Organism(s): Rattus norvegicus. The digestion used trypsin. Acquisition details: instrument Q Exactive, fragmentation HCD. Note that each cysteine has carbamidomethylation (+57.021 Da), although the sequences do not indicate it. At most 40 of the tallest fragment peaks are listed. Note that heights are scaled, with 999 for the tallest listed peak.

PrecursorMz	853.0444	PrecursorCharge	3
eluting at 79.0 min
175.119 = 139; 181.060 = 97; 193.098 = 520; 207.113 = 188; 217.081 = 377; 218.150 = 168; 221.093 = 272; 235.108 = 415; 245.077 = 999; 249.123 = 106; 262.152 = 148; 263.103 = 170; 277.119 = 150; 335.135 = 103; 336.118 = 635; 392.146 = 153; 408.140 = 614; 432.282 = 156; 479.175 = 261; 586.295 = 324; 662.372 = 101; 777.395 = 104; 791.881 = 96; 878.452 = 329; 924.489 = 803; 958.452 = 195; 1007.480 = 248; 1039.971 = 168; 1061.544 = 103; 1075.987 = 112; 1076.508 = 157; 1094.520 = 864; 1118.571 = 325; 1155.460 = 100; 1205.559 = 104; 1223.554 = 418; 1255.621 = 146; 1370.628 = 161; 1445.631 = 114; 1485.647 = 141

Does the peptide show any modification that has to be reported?
None to report.

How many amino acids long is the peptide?
Length: 21 residues.

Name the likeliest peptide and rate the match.
DEYAYGNYYYHGHPQLPQGER (secure, 99%)

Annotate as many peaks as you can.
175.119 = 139 [y1]; 181.060 = 97 [?]; 193.098 = 520 [int YG-28]; 207.113 = 188 [int YA-28]; 217.081 = 377 [a2]; 218.150 = 168 [?]; 221.093 = 272 [int YG]; 235.108 = 415 [int YA]; 245.077 = 999 [b2]; 249.123 = 106 [?]; 262.152 = 148 [?]; 263.103 = 170 [?]; 277.119 = 150 [?]; 335.135 = 103 [int YGN]; 336.118 = 635 [?]; 392.146 = 153 [?]; 408.140 = 614 [b3]; 432.282 = 156 [?]; 479.175 = 261 [b4]; 586.295 = 324 [y5]; 662.372 = 101 [?]; 777.395 = 104 [?]; 791.881 = 96 [?]; 878.452 = 329 [?]; 924.489 = 803 [y8]; 958.452 = 195 [y16(2+)]; 1007.480 = 248 [?]; 1039.971 = 168 [y17(2+)]; 1061.544 = 103 [y9]; 1075.987 = 112 [?]; 1076.508 = 157 [?]; 1094.520 = 864 [?]; 1118.571 = 325 [y10]; 1155.460 = 100 [?]; 1205.559 = 104 [?]; 1223.554 = 418 [?]; 1255.621 = 146 [y11]; 1370.628 = 161 [?]; 1445.631 = 114 [?]; 1485.647 = 141 [?]

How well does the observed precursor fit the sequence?
The deviation from the calculated m/z of 853.0438 is +0.8 ppm.

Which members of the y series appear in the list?
y1, y5, y8, y9, y10, y11, y16 and y17.

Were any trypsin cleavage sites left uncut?
The peptide contains none.